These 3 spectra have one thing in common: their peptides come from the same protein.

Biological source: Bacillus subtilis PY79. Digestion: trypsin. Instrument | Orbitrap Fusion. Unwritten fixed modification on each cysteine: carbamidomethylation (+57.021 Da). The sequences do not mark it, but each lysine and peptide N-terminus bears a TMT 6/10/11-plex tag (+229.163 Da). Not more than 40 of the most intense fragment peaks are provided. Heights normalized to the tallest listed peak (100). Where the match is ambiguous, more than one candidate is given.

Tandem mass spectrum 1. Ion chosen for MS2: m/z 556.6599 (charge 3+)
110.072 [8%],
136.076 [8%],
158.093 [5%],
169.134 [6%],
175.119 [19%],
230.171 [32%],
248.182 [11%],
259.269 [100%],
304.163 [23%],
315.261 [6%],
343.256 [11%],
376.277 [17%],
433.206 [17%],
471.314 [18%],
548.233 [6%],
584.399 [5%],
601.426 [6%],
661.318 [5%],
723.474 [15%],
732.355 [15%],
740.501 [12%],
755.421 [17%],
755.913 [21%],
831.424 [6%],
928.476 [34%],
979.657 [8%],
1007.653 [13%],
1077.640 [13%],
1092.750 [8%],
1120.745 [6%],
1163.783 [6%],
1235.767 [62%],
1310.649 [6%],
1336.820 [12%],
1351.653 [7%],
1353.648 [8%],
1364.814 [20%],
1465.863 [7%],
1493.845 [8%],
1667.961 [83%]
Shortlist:
- IQLRPVAIDEER, secure
Annotated peaks:
y1-NH3 158.093
y1 175.119
intact tag 230.171
y2 304.163
a1 315.261
b1 343.256
y3 433.206
b2 471.314
y4 548.233
b3 584.399
y5 661.318
b4-NH3 723.474
y6 732.355
b4 740.501
y7 831.424
y8 928.476
b7 1007.653
a8 1092.750
b8 1120.745
b9 1235.767
a10 1336.820
b10 1364.814
a11 1465.863
b11 1493.845
p 1667.961

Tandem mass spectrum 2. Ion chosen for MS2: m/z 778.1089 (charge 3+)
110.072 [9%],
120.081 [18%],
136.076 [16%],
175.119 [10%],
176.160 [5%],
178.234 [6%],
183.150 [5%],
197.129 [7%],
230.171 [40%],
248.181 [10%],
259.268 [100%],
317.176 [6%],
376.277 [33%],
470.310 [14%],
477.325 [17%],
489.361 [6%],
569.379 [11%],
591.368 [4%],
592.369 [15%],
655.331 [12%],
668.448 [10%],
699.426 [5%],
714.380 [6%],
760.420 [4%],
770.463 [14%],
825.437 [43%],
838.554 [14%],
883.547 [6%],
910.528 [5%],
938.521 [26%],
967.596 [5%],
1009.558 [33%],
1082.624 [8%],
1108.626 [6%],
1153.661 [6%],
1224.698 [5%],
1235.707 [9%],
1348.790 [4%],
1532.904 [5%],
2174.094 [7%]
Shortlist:
- FYDIGIAVAADEGLVVPVVR, secure
Annotated peaks:
imm(F) 120.081
imm(Y) 136.076
y1 175.119
internal VP 197.129
intact tag 230.171
y4 470.310
y5 569.379
b3 655.331
y6 668.448
b5 825.437
y8 838.554
a6 910.528
b6 938.521
y9 967.596
b7 1009.558
y10 1082.624
b8 1108.626
y11 1153.661
y12 1224.698

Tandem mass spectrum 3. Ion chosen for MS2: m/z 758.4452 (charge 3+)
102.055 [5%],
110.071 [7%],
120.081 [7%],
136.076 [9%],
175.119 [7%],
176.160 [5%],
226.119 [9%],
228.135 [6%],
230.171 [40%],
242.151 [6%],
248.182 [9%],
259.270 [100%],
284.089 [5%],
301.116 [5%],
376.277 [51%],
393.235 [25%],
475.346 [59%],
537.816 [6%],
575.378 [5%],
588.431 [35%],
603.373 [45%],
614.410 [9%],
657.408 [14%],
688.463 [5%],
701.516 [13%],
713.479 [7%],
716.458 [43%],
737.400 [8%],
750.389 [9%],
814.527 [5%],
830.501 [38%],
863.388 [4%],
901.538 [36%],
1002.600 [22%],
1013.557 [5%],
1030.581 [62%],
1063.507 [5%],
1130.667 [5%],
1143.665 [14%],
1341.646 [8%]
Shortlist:
- YPLLNAEIQGDELIVK, secure
Annotated peaks:
imm(E) 102.055
imm(Y) 136.076
internal LN 228.135
intact tag 230.171
internal IQ 242.151
internal QGD 301.116
y1 376.277
b1 393.235
y2 475.346
a3 575.378
y3 588.431
b3 603.373
a4 688.463
y4 701.516
b4 716.458
b5 830.501
b6 901.538
y7 1002.600
b7-NH3 1013.557
b7 1030.581
y8 1130.667
b8 1143.665

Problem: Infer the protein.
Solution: Dihydrolipoyllysine-residue succinyltransferase component of 2-oxoglutarate dehydrogenase complex (odhB, P16263).

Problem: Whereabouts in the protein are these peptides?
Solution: YPLLNAEIQGDELIVK (260-275), FYDIGIAVAADEGLVVPVVR (277-296), IQLRPVAIDEER (362-373).

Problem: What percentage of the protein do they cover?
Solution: 48 of 417 amino acid residues (12%).